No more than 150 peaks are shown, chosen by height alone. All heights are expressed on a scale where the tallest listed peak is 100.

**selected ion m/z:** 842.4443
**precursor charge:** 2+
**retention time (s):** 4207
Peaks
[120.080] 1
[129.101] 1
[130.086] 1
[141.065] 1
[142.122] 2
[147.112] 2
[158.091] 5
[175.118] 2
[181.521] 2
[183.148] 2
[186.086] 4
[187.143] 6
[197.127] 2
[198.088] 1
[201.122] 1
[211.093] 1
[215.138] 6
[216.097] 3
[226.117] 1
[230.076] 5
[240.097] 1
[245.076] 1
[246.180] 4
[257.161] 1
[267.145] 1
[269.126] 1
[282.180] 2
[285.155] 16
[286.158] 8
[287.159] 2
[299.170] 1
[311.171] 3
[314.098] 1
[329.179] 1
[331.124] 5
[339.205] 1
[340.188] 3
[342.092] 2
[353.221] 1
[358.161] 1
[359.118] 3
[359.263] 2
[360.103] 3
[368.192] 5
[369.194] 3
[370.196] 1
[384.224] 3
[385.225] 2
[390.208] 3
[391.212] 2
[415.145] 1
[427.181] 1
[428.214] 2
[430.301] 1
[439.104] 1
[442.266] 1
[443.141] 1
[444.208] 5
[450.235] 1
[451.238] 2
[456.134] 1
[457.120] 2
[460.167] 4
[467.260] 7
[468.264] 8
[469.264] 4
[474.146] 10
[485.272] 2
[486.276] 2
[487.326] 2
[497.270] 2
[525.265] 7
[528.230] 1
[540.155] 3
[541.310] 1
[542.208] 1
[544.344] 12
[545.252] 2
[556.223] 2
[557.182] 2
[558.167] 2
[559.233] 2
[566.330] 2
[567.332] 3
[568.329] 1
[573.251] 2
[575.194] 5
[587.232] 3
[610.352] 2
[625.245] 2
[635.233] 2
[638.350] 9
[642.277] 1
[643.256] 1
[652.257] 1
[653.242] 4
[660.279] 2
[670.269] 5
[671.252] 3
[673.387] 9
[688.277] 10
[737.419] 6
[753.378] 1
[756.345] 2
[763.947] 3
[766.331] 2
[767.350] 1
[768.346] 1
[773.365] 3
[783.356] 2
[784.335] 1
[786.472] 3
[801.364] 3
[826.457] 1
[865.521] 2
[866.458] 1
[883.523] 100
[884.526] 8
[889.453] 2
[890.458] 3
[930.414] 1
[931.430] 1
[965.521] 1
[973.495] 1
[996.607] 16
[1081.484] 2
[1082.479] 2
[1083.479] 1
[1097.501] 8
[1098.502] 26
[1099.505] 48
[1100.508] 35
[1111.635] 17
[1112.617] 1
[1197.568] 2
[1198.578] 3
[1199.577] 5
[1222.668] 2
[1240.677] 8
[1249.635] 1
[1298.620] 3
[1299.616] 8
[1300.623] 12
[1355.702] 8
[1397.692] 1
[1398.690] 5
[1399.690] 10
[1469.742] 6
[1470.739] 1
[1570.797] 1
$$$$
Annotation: 147.112: y1+ +K, 246.180: y2+ +V, 359.263: y3+ +I, 430.301: y4+ +A, 487.326: y5+ +G, 544.344: y6+ +G, 673.387: y7+ +E, 786.472: y8+ +I, 883.523: y9+ +P, 442.266: y9++, 996.607: y10+ +L, 1111.635: y11+ +D, 1240.677: y12+ +E, 1355.702: y13+ +D, 1469.742: y14+ +N, 1570.797: y15+ +T, 215.138: b2+ +IT, 329.179: b3+ +N, 444.208: b4+ +D, 573.251: b5+ +E, 688.277: b6+ +D, 801.364: b7+ +L, 1197.568: b11+, 129.101: y1-H2O+, 130.086: y1-NH3+, 865.521: y9-H2O+, 1222.668: y12-H2O+, 197.127: b2-H2O+, 311.171: b3-H2O+, 427.181: b4-NH3+, 556.223: b5-NH3+, 670.269: b6-H2O+, 671.252: b6-NH3+, 783.356: b7-H2O+, 784.335: b7-NH3+, 187.143: a2+, 545.252: a5+, 660.279: a6+, 773.365: a7+, 186.086: int(GGA), 198.088: int(TN-H2O), 216.097: int(TN), 230.076: int(ND), 245.076: int(DE), 299.170: int(GGAI), 331.124: int(TND), 340.188: int(PIE), 342.092: int(DED-H2O), 358.161: int(EDL), 359.118: int(NDE), 360.103: int(DED), 460.167: int(TNDE), 474.146: int(NDED), 525.265: int(PIEGGA), 884.526: y9+ isotope, 1470.739: y14+ isotope
Possible sequences:
1. ITNDEDLPIEGGAIVK - 0.99
Formula: C73H122N18O27 | Matched intensity: 48% | Cleavages seen: 15 of 15 | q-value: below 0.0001 | Protein: Protein translocase subunit SecA (KIW84_052581, A0A9D5AFF7) | Species: Pisum sativum | Order not fixed by the main ion series: none

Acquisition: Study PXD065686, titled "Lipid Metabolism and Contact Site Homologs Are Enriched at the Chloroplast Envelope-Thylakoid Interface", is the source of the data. Material from Lathyrus oleraceus was analysed. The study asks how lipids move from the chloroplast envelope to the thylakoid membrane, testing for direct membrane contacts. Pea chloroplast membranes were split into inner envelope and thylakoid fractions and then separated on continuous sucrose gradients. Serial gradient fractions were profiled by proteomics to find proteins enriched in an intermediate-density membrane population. The sample was digested using trypsin. MS instrument: Orbitrap Eclipse.